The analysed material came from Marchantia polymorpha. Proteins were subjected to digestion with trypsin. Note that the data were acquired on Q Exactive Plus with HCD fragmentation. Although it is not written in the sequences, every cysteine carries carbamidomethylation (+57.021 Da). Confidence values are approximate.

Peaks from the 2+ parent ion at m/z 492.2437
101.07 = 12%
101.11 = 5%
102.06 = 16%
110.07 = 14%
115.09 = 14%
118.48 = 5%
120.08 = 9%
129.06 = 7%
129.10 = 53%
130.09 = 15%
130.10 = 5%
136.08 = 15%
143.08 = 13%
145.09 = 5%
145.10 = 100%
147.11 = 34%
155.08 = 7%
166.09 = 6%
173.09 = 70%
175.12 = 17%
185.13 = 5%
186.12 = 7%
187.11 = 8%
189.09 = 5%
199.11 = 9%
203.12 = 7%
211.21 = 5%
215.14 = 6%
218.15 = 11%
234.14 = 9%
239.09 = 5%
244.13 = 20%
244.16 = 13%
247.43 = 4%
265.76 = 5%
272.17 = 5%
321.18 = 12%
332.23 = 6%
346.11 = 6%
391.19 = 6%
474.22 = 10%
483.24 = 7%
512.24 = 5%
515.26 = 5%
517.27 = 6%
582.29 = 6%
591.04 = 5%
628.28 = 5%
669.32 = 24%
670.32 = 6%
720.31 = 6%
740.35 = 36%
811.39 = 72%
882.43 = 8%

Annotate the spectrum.
- 147.11: y_1 +K
- 234.14: y_2 +S
- 321.18: y_3 +S
- 582.29: y_5 +NF
- 669.32: y_6 +S
- 740.35: y_7 +A
- 811.39: y_8 +A
- 882.43: y_9 +A
- 173.09: b_2 +TA
- 244.13: b_3 +A
- 129.10: y_1-H2O
- 130.09: y_1-NH3
- 155.08: b_2-H2O
- 145.10: a_2
- 483.24: parent-H2O++
- 115.09: int. AA-CO
- 143.08: int. AA
- 120.08: immonium F

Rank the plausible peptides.
TAAASNFSSK
P(correct): 99%

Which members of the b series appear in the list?
b2 and b3.

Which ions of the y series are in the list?
y1, y2, y3, y5, y6, y7, y8 and y9.